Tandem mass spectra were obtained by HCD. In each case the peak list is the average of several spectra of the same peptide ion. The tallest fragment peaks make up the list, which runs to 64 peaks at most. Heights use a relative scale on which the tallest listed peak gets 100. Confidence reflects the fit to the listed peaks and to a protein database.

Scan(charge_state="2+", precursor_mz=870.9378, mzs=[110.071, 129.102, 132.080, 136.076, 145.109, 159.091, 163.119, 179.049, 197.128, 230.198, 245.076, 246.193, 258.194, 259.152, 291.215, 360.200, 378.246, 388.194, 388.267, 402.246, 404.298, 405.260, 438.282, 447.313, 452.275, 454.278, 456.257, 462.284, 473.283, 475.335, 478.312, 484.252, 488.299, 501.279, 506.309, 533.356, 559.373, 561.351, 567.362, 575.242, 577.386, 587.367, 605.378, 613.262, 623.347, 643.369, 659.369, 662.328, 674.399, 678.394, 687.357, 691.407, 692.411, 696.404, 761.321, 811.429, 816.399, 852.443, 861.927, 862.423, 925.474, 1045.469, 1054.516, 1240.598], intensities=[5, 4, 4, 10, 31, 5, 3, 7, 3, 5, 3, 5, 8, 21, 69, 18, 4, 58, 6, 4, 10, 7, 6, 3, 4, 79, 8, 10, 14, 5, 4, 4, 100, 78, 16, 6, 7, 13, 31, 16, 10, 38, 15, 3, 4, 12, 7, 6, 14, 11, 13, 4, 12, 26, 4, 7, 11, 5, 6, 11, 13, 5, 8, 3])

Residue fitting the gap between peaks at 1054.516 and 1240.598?
Observed 186.082, residue mass 186.079, matched to tryptophan (W).

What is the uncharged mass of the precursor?
1739.861 Da, from (m/z − 1.00728) × 2.

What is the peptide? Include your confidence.
(+144.10)-NEIWENDEIYK(+144.10) (0.99)

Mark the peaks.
{"454.278": "y2", "501.279": "b3", "291.215": "y1", "388.194": "b2", "145.109": "cleaved tag", "567.362": "y3", "696.404": "y4", "259.152": "b1", "360.200": "a2", "473.283": "a3", "687.357": "b4", "925.474": "y6", "816.399": "b5", "678.394": "y4-H2O", "862.423": "precursor-NH3^2", "136.076": "immonium Y", "1054.516": "y7", "811.429": "y5", "659.369": "a4", "861.927": "precursor-H2O^2", "1045.469": "b7", "159.091": "immonium W", "484.252": "b3-NH3", "1240.598": "y8", "245.076": "internal DE"}

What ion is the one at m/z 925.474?
The ion observed at m/z 925.474 is y6. It represents the last 6 residues (NDEIYK), charge 1+.

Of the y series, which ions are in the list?
y1, y2, y3, y4, y5, y6, y7 and y8.

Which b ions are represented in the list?
b1, b2, b3, b4, b5 and b7.